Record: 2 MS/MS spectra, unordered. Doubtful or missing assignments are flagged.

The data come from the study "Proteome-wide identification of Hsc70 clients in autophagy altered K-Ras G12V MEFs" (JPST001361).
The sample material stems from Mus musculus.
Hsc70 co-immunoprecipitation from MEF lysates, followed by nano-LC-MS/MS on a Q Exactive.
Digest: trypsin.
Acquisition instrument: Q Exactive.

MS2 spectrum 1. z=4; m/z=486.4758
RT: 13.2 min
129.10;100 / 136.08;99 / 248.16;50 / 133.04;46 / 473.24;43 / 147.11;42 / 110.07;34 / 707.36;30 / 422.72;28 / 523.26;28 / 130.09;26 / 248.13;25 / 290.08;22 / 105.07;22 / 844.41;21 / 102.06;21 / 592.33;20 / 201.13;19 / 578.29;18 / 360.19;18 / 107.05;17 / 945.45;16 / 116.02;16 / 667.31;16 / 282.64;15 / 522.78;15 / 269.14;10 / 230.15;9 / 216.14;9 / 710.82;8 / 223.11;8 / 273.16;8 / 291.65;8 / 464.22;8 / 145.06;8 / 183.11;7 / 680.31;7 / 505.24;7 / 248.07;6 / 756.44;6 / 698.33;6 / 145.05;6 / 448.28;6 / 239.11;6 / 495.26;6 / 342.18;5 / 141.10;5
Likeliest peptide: KSGKEC[+57.0215]SLVDMMMPSDK (80%) or EKPGC[+57.0215]KSC[+57.0215]GETFNSITK (5%)
The evidence is split between these peptides.
Peak labels, taking the likeliest candidate: 147.11: y1 | 216.14: b2 | 273.16: b3 | 495.26: b9^2 | 129.10: y1-18 | 130.09: y1-17 | 102.06: Imm-E | 133.04: Imm-C(cam)

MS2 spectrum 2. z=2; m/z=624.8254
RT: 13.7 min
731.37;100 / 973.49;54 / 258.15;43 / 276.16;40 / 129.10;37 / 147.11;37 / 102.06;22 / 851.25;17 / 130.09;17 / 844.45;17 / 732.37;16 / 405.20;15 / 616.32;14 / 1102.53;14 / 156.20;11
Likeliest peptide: RLASTSDIEEK (90%)
Molecular formula: C51H89N15O21; Monoisotopic mass: 1247.6357 Da; Order taken from the database: R1-D7
Peak labels: 147.11: y1 | 276.16: y2 | 405.20: y3 | 731.37: b7 | 844.45: b8 | 973.49: b9 | 1102.53: b10 | 129.10: y1-18 | 130.09: y1-17 | 258.15: y2-18 | 616.32: prec-17^2 | 102.06: Imm-E